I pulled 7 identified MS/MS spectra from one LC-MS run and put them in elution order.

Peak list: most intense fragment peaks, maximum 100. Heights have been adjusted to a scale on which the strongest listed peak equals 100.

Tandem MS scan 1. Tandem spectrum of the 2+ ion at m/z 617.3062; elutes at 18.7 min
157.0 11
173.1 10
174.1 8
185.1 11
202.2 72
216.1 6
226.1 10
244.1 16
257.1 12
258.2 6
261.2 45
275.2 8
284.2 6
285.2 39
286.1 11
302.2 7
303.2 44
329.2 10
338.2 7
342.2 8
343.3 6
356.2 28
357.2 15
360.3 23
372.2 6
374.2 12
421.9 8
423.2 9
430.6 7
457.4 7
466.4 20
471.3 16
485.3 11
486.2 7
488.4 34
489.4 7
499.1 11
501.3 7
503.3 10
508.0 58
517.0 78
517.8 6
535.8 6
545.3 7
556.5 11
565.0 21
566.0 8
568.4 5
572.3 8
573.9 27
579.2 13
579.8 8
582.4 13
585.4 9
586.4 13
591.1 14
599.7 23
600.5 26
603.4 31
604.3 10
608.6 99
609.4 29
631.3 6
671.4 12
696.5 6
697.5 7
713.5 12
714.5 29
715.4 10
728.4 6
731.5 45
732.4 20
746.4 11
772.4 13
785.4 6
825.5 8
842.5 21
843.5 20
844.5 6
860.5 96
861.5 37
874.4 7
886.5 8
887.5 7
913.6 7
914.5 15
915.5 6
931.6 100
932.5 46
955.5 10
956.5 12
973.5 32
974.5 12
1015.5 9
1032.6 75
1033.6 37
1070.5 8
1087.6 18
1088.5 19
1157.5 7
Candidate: SNTAEQDKVNK 99%
Calculated monoisotopic mass: 1232.5997 Da | Mass error: -1.5 ppm
What each peak is: y2 +NK = 261.2 | y3 +V = 360.3 | y4 +K = 488.4 | y5 +D = 603.4 | y5 2+ = 302.2 | y6 +Q = 731.5 | y7 +E = 860.5 | y8 +A = 931.6 | y8 2+ = 466.4 | y9 +T = 1032.6 | y9 2+ = 517.0 | y10 2+ +N = 573.9 | b2 +SN = 202.2 | b3 +T = 303.2 | b4 +A = 374.2 | b5 +E = 503.3 | b6 +Q = 631.3 | b7 +D = 746.4 | b8 +K = 874.4 | b9 +V = 973.5 | b10 +N = 1087.6 | y2-NH3 = 244.1 | y3-H2O = 342.2 | y4-NH3 = 471.3 | y5-H2O = 585.4 | y5-NH3 = 586.4 | y6-H2O = 713.5 | y6-NH3 = 714.5 | y7-H2O = 842.5 | y8-H2O = 913.6 | y8-NH3 = 914.5 | y9-NH3 = 1015.5 | b2-NH3 = 185.1 | b3-H2O = 285.2 | b4-H2O = 356.2 | b5-H2O = 485.3 | b7-H2O = 728.4 | b9-H2O = 955.5 | b9-NH3 = 956.5 | b10-NH3 = 1070.5 | a3 = 275.2 | precursor-H2O 2+ = 608.6 | y4 isotope = 489.4 | y5 isotope = 604.3 | y6-NH3 isotope = 715.4 | y6 isotope = 732.4 | y7 isotope = 861.5 | y8-NH3 isotope = 915.5 | y8 isotope = 932.5 | b9 isotope = 974.5 | y9 isotope = 1033.6

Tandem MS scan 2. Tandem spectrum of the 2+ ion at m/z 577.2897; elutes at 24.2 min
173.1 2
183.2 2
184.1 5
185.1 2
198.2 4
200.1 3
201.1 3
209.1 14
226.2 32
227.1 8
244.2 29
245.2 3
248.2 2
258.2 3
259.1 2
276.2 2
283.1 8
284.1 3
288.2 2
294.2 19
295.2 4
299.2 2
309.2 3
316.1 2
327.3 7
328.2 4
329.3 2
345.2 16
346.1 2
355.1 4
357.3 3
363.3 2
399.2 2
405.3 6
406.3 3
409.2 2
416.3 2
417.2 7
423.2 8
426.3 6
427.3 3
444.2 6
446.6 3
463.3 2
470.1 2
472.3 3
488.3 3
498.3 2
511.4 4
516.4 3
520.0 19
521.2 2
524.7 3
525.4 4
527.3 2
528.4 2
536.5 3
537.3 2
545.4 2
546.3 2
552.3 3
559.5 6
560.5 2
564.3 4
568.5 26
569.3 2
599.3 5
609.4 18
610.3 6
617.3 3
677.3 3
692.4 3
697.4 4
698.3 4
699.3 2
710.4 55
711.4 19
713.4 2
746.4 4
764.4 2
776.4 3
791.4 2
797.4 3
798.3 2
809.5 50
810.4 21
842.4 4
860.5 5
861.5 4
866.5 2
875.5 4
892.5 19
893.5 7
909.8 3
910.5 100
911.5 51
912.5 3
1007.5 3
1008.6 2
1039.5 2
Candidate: DKTVTGEEFK 99%
Calculated monoisotopic mass: 1152.5663 Da | Mass error: -1.2 ppm
What each peak is: y2 +FK = 294.2 | y3 +E = 423.2 | y4 +E = 552.3 | y5 +G = 609.4 | y6 +T = 710.4 | y7 +V = 809.5 | y8 +T = 910.5 | y9 2+ +K = 520.0 | b2 +DK = 244.2 | b3 +T = 345.2 | b4 +V = 444.2 | b8 = 860.5 | b9 +F = 1007.5 | y2-H2O = 276.2 | y6-H2O = 692.4 | y7-H2O = 791.4 | y8-H2O = 892.5 | b2-H2O = 226.2 | b3-H2O = 327.3 | b4-H2O = 426.3 | b5-H2O = 527.3 | b7-H2O = 713.4 | b8-H2O = 842.4 | a4 = 416.3 | precursor-H2O 2+ = 568.5 | y5 isotope = 610.3 | y6 isotope = 711.4 | y7 isotope = 810.4 | y8 isotope = 911.5

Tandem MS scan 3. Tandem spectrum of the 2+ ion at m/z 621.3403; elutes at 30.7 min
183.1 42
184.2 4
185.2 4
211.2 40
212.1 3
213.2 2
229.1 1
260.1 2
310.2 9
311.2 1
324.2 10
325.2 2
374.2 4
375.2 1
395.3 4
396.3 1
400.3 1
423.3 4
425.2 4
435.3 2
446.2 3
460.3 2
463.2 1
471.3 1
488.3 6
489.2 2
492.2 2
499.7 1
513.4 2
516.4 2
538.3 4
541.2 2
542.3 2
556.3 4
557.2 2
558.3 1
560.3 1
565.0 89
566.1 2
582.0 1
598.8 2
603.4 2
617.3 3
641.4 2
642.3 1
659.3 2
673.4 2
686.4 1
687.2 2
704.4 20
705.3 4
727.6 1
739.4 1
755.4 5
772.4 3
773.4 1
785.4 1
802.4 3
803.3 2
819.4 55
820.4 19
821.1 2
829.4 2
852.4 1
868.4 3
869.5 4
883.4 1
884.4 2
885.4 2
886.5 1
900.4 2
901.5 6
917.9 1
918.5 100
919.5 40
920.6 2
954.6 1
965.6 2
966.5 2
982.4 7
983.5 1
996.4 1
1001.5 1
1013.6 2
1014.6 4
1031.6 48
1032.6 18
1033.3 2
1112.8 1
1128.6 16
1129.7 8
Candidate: LPIVDSENNLK 99%
Calculated monoisotopic mass: 1240.6663 Da | Mass error: -0.2 ppm
What each peak is: y2 +LK = 260.1 | y3 +N = 374.2 | y4 +N = 488.3 | y5 +E = 617.3 | y6 +S = 704.4 | y7 +D = 819.4 | y8 +V = 918.5 | y9 +I = 1031.6 | y10 +P = 1128.6 | y10 2+ = 565.0 | b2 +LP = 211.2 | b3 +I = 324.2 | b4 +V = 423.3 | b5 +D = 538.3 | b8 +SEN = 868.4 | b9 +N = 982.4 | y7-NH3 = 802.4 | y8-H2O = 900.4 | y8-NH3 = 901.5 | y9-H2O = 1013.6 | y9-NH3 = 1014.6 | a2 = 183.1 | a4 = 395.3 | y3 isotope = 375.2 | y4 isotope = 489.2 | y6 isotope = 705.3 | y7 isotope = 820.4 | y8 isotope = 919.5 | b9 isotope = 983.5 | y9 isotope = 1032.6 | y10 isotope = 1129.7

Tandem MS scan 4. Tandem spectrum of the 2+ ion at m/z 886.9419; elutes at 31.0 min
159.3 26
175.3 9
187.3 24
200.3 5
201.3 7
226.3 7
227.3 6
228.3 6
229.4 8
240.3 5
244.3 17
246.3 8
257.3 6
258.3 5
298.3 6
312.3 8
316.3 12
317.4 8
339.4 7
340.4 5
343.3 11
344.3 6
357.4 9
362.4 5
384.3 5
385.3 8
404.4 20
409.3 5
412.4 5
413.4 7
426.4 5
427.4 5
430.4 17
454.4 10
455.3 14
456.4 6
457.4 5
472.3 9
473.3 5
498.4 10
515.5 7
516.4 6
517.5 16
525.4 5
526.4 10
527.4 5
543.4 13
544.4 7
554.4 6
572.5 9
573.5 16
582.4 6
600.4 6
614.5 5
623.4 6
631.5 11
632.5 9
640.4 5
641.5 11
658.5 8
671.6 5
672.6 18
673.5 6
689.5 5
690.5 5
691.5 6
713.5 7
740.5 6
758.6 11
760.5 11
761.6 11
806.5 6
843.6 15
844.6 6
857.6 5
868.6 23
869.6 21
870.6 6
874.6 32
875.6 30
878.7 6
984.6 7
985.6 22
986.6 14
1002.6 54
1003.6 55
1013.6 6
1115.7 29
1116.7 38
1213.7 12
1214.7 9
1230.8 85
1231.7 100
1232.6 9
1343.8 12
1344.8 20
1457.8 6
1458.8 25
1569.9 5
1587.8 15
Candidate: SVENIDIQNENLSAAR 99%
Calculated monoisotopic mass: 1771.8701 Da | Mass error: -0.5 ppm
What each peak is: y1 +R = 175.3 | y2 +A = 246.3 | y3 +A = 317.4 | y4 +S = 404.4 | y5 +L = 517.5 | y6 +N = 631.5 | y7 +E = 760.5 | y8 +N = 874.6 | y9 +Q = 1002.6 | y10 +I = 1115.7 | y11 +D = 1230.8 | y12 +I = 1343.8 | y12 2+ = 672.6 | y15 2+ +VEN = 843.6 | b2 +SV = 187.3 | b3 +E = 316.3 | b4 +N = 430.4 | b5 +I = 543.4 | b6 +D = 658.5 | b9 +IQN = 1013.6 | y2-NH3 = 229.4 | y6-NH3 = 614.5 | y8-NH3 = 857.6 | y9-H2O = 984.6 | y9-NH3 = 985.6 | y11-NH3 = 1213.7 | y14-NH3 = 1569.9 | b3-H2O = 298.3 | b4-H2O = 412.4 | b4-NH3 = 413.4 | b5-H2O = 525.4 | b5-NH3 = 526.4 | b6-H2O = 640.4 | b6-NH3 = 641.5 | a2 = 159.3 | a5 = 515.5 | y9-NH3 isotope = 986.6 | y11-NH3 isotope = 1214.7

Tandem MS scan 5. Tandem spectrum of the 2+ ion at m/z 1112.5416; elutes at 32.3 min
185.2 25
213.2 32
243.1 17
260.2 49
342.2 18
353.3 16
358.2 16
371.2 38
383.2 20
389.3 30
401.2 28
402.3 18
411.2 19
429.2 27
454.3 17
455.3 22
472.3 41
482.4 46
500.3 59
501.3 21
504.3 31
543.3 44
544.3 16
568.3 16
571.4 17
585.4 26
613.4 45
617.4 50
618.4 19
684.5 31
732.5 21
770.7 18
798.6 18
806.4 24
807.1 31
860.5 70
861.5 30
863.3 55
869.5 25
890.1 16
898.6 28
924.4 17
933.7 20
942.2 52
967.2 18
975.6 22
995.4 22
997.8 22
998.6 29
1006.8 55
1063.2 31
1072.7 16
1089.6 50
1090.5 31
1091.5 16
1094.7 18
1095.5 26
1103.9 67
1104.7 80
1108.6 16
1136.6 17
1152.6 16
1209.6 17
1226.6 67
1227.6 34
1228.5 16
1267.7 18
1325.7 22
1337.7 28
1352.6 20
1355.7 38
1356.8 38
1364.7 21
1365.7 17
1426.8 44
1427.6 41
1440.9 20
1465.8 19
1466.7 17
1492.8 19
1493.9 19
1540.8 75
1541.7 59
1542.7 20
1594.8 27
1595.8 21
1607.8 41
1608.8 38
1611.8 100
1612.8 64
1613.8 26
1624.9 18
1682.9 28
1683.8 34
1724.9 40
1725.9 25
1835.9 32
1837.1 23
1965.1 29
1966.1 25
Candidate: VLESAIANAEHNDGADIDELK 99%
Calculated monoisotopic mass: 2223.0655 Da | Mass error: +1.4 ppm
What each peak is: y2 +LK = 260.2 | y3 +E = 389.3 | y4 +D = 504.3 | y5 +I = 617.4 | y6 +D = 732.5 | y8 +GA = 860.5 | y9 +D = 975.6 | y10 +N = 1089.6 | y11 +H = 1226.6 | y12 +E = 1355.7 | y13 +A = 1426.8 | y14 +N = 1540.8 | y15 +A = 1611.8 | y15 2+ = 806.4 | y16 +I = 1724.9 | y16 2+ = 863.3 | y17 2+ +A = 898.6 | y18 2+ +S = 942.2 | y19 2+ +E = 1006.8 | y20 2+ +L = 1063.2 | b2 +VL = 213.2 | b3 +E = 342.2 | b4 +S = 429.2 | b5 +A = 500.3 | b6 +I = 613.4 | b7 +A = 684.5 | b8 +N = 798.6 | b9 +A = 869.5 | b10 +E = 998.6 | b13 +HND = 1364.7 | b15 +GA = 1492.8 | b16 +D = 1607.8 | b18 +ID = 1835.9 | y11-NH3 = 1209.6 | y12-H2O = 1337.7 | y15-NH3 = 1594.8 | b4-H2O = 411.2 | b5-H2O = 482.4 | a2 = 185.2 | a6 = 585.4 | precursor-H2O 2+ = 1103.9 | b5 isotope = 501.3 | y5 isotope = 618.4 | y8 isotope = 861.5 | y10 isotope = 1090.5 | y11 isotope = 1227.6 | y12 isotope = 1356.8 | b13 isotope = 1365.7 | y13 isotope = 1427.6 | b15 isotope = 1493.9 | y14 isotope = 1541.7 | y15-NH3 isotope = 1595.8 | b16 isotope = 1608.8 | y15 isotope = 1612.8 | y16 isotope = 1725.9 | b18 isotope = 1837.1

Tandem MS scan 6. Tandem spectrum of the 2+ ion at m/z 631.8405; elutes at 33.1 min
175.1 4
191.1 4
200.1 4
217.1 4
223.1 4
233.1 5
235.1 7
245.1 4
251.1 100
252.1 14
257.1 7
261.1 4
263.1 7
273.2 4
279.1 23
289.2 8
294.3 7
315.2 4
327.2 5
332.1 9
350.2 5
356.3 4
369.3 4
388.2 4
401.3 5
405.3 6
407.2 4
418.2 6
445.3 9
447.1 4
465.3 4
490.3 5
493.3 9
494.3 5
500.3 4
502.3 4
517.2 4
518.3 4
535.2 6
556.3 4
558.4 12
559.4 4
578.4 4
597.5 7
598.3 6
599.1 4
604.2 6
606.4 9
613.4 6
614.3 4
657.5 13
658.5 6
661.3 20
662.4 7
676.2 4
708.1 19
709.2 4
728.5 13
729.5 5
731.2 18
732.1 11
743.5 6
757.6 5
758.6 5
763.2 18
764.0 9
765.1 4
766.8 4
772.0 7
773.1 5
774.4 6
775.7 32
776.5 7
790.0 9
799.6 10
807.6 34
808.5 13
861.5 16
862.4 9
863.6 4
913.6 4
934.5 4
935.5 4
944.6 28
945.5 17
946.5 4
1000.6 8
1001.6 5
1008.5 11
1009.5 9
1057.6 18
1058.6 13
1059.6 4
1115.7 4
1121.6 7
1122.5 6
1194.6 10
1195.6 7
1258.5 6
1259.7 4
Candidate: FDSNAAVLLNAK 90%
Calculated monoisotopic mass: 1261.6667 Da | Mass error: -0.2 ppm
What each peak is: y4 = 445.3 | y5 +L = 558.4 | y6 +V = 657.5 | y7 +A = 728.5 | y8 +A = 799.6 | y10 +SN = 1000.6 | y11 +D = 1115.7 | b2 +FD = 263.1 | b3 +S = 350.2 | b5 +NA = 535.2 | b6 +A = 606.4 | y3-NH3 = 315.2 | b2-H2O = 245.1 | b4-NH3 = 447.1 | b5-H2O = 517.2 | a2 = 235.1 | b3-H2O or y3 = 332.1 | y5 isotope = 559.4 | y6 isotope = 658.5 | y7 isotope = 729.5 | y10 isotope = 1001.6

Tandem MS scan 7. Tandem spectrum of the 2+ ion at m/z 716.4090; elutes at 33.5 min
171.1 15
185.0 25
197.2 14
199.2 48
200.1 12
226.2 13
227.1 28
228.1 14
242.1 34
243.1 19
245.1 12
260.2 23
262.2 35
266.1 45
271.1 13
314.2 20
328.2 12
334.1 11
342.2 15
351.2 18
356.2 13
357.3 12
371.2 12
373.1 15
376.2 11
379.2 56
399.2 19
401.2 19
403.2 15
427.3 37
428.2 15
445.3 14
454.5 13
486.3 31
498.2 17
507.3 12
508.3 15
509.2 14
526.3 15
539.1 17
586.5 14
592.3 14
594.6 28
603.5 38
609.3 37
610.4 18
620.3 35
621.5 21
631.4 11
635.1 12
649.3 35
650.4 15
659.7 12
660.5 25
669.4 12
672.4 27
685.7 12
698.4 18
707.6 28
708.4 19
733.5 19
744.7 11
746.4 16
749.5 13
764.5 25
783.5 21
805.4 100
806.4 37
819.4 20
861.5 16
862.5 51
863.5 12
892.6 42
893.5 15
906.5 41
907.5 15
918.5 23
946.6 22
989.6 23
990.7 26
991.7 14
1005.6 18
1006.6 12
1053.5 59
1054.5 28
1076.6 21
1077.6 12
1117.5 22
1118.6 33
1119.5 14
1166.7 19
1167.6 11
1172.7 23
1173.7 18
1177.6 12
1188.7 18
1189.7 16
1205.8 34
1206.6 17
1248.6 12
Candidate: LLEALKDYPEIK 99%
Calculated monoisotopic mass: 1430.8021 Da | Mass error: +1.0 ppm
What each peak is: y2 +IK = 260.2 | y4 +PE = 486.3 | y5 +Y = 649.3 | y6 +D = 764.5 | y7 +K = 892.6 | y8 +L = 1005.6 | y9 +A = 1076.6 | y10 +E = 1205.8 | y10 2+ = 603.5 | b2 +LL = 227.1 | b3 +E = 356.2 | b4 +A = 427.3 | b7 +LKD = 783.5 | b8 +Y = 946.6 | y2-H2O = 242.1 | y3-H2O = 371.2 | y5-H2O = 631.4 | y6-H2O = 746.4 | a2 = 199.2 | a3 = 328.2 | a4 = 399.2 | precursor-H2O 2+ = 707.6 | b4 isotope = 428.2 | y7 isotope = 893.5 | y8 isotope = 1006.6 | y9 isotope = 1077.6 | y10 isotope = 1206.6

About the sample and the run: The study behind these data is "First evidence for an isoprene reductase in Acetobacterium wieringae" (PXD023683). Pooled cell aggregates bead-beaten, 30 kDa filter washed, FASP with DTT/iodoacetamide and trypsin; nanoLC C18 30 min gradient, Orbitrap Fusion Lumos positive ESI data-dependent acquisition, label-free. Recorded for this sample: organism: enrichment culture (Acetobacterium wieringae and Comamonas sp.); material: cells; medium: H2/bicarbonate minimal medium; treatment: no isoprene; time: 10 days. Proteins were digested with trypsin. Peptides were fragmented with HCD and the spectra were recorded on Orbitrap Fusion Lumos. Low-resolution MS/MS; allow 0.5 m/z on fragment masses.